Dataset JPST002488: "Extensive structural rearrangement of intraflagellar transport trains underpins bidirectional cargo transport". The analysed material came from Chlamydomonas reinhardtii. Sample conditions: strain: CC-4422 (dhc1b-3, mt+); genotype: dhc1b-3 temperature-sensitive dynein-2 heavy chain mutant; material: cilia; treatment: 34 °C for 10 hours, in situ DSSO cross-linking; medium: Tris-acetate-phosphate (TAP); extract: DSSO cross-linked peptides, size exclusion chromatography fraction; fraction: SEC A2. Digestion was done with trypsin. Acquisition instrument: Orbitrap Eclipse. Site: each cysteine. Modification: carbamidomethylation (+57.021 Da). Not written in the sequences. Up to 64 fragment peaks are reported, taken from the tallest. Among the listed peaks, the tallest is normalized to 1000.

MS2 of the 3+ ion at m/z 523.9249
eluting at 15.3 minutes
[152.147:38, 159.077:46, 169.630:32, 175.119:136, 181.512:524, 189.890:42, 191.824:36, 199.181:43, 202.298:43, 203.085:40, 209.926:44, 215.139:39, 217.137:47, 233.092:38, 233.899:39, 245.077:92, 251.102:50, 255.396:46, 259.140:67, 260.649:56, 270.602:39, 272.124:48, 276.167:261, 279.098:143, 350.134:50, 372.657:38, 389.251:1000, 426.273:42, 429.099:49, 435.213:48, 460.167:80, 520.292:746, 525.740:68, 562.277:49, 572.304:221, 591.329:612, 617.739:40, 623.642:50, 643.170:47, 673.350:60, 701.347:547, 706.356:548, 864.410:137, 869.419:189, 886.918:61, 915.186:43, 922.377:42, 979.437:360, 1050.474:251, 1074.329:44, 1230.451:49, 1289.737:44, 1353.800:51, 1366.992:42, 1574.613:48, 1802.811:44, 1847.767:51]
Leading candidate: KISQDEYDAMITR
Assignment confidence: 99%
Mods: none | Monoisotopic mass: 1568.7505 Da | From protein: Uncharacterized protein (CHLRE_10g450450v5, A0A2K3DB52) | Location: 435-447 | Organism: Chlamydomonas reinhardtii | Neutral mass: 1568.753 Da | Order not shown by the fragments: K1-D5
Annotated peaks:
175.119  y1
203.085  internal-AM
215.139  internal-IT
245.077  internal-DE
251.102  internal-YD-CO
259.140  y2-NH3
260.649  y4(2+)
276.167  y2
279.098  internal-YD
350.134  internal-YDA
389.251  y3
435.213  y7(2+)
460.167  internal-SQDE
520.292  y4
525.740  b9(2+)
572.304  b5
591.329  y5
673.350  a6
701.347  b6
706.356  y6
864.410  b7
869.419  y7
979.437  b8
1050.474  b9